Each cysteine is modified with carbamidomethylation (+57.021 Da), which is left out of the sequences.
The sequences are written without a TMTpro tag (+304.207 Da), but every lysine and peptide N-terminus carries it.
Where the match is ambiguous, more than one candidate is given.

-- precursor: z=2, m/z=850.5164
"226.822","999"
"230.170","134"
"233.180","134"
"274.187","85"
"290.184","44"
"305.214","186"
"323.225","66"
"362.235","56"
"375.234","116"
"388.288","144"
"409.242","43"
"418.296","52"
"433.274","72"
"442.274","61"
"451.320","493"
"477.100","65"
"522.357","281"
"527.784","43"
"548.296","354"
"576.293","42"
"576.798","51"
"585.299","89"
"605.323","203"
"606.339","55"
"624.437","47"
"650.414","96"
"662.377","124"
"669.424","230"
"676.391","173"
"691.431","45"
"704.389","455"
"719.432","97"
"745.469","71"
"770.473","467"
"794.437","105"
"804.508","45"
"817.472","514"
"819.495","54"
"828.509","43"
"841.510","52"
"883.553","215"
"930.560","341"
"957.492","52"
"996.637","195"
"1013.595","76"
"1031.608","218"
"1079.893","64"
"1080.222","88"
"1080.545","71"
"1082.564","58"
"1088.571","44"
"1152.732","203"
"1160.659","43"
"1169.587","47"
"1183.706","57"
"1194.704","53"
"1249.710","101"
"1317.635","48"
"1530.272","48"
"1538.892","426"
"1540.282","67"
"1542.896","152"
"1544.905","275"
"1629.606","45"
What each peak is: 305.214 -> intact tag, 362.235 -> b1, 433.274 -> b2, 451.320 -> y1, 522.357 -> y2, 548.296 -> b3, 605.323 -> b4, 669.424 -> y3, 676.391 -> a5, 704.389 -> b5, 770.473 -> y4, 817.472 -> b6, 841.510 -> precursor-H2O++, 883.553 -> y5, 930.560 -> b7, 996.637 -> y6, 1013.595 -> b8-H2O, 1031.608 -> b8, 1152.732 -> y8, 1160.659 -> b9-H2O, 1249.710 -> b10
Interpretation: GADGVLITFAK
Reliability: very high
Mass error: +1.0 ppm | Neutral mass: 1699.018 Da | Stretches of unproven order: none

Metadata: Digestion: trypsin. Note that the instrument was Orbitrap Fusion Lumos.